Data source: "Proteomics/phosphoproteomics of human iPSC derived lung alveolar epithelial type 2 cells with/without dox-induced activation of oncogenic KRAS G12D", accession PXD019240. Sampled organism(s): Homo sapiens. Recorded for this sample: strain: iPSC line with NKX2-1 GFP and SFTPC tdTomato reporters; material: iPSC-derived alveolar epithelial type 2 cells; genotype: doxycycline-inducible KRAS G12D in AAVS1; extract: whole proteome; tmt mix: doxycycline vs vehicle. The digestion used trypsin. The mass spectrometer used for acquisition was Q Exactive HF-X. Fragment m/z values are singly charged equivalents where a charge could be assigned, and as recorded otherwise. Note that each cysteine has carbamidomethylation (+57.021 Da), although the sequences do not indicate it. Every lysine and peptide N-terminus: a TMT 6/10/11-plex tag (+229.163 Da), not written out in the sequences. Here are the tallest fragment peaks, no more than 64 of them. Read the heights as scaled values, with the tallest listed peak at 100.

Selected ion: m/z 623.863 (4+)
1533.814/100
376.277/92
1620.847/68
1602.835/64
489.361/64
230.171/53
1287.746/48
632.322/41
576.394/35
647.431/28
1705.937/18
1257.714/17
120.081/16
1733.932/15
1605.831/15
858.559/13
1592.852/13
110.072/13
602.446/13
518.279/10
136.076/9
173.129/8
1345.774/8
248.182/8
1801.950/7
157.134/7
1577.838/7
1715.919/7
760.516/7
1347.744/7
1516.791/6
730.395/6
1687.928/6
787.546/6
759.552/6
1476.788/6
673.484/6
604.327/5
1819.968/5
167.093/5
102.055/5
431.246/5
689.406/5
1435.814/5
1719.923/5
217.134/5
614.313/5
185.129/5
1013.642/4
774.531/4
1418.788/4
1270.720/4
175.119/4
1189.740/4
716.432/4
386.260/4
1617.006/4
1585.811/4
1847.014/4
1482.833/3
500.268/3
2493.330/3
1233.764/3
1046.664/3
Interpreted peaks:
ion	m/z
y1 +K	376.277
y2 +L	489.361
y3 +I	602.446
y4 +A	673.484
y5 +T	774.531
y10	1617.006
b2 +SN	431.246
b3 +S	518.279
b4 +N	632.322
b8	1347.744
b9 +E	1476.788
b10 +E	1605.831
b12 +LT	1819.968
b3-H2O	500.268
b4-H2O	614.313
b12-H2O	1801.950
a4	604.327
a10	1577.838
int(PFNK)	716.432
int(NKEE)	730.395
imm. E	102.055
imm. F	120.081
intact tag	230.171
Assignment: SNSNPFNKEELTAILK [99%]
Chemical formula: C103[13C]12H189N24[15N]3O33
Bond coverage: 12 of 15
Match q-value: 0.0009